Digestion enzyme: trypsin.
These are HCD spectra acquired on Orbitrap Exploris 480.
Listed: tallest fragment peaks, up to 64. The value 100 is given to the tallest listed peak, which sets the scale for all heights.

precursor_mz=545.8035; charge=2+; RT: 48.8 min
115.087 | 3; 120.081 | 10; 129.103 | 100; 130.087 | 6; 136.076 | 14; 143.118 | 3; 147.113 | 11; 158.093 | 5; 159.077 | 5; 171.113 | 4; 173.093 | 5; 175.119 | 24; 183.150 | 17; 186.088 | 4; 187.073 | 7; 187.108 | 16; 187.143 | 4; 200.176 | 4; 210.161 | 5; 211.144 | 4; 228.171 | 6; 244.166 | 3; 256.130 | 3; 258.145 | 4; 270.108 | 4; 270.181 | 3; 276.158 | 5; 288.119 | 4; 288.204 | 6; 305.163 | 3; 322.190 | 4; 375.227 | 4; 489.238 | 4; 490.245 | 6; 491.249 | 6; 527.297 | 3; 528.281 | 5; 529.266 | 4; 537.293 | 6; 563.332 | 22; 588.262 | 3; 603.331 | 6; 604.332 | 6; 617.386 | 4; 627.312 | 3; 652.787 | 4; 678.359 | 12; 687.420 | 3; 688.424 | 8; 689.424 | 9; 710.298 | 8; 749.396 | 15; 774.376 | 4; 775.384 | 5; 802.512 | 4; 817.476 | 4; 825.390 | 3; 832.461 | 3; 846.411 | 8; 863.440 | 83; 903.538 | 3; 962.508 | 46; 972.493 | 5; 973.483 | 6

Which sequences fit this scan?
KVNADQLFR, 99%

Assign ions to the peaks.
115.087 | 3 none; 120.081 | 10 imm F; 129.103 | 100 none; 130.087 | 6 none; 136.076 | 14 none; 143.118 | 3 none; 147.113 | 11 none; 158.093 | 5 y1-NH3; 159.077 | 5 internal AD-CO; 171.113 | 4 none; 173.093 | 5 none; 175.119 | 24 y1; 183.150 | 17 none; 186.088 | 4 internal NA; 187.073 | 7 internal AD; 187.108 | 16 none; 187.143 | 4 none; 200.176 | 4 a2; 210.161 | 5 b2-H2O; 211.144 | 4 b2-NH3; 228.171 | 6 b2; 244.166 | 3 none; 256.130 | 3 b5-NH3^2+; 258.145 | 4 none; 270.108 | 4 none; 270.181 | 3 none; 276.158 | 5 none; 288.119 | 4 none; 288.204 | 6 none; 305.163 | 3 y2-NH3; 322.190 | 4 y2; 375.227 | 4 none; 489.238 | 4 none; 490.245 | 6 none; 491.249 | 6 none; 527.297 | 3 none; 528.281 | 5 b5; 529.266 | 4 none; 537.293 | 6 precursor-NH3^2+; 563.332 | 22 y4; 588.262 | 3 none; 603.331 | 6 none; 604.332 | 6 none; 617.386 | 4 none; 627.312 | 3 none; 652.787 | 4 none; 678.359 | 12 y5; 687.420 | 3 none; 688.424 | 8 none; 689.424 | 9 none; 710.298 | 8 none; 749.396 | 15 y6; 774.376 | 4 none; 775.384 | 5 none; 802.512 | 4 none; 817.476 | 4 none; 825.390 | 3 none; 832.461 | 3 none; 846.411 | 8 y7-NH3; 863.440 | 83 y7; 903.538 | 3 none; 962.508 | 46 y8; 972.493 | 5 none; 973.483 | 6 none

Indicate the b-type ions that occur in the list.
b2 and b5.

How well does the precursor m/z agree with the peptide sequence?
The m/z should be 545.8038 in theory, so the error is -0.6 ppm.

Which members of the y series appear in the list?
y1, y2, y4, y5, y6, y7 and y8.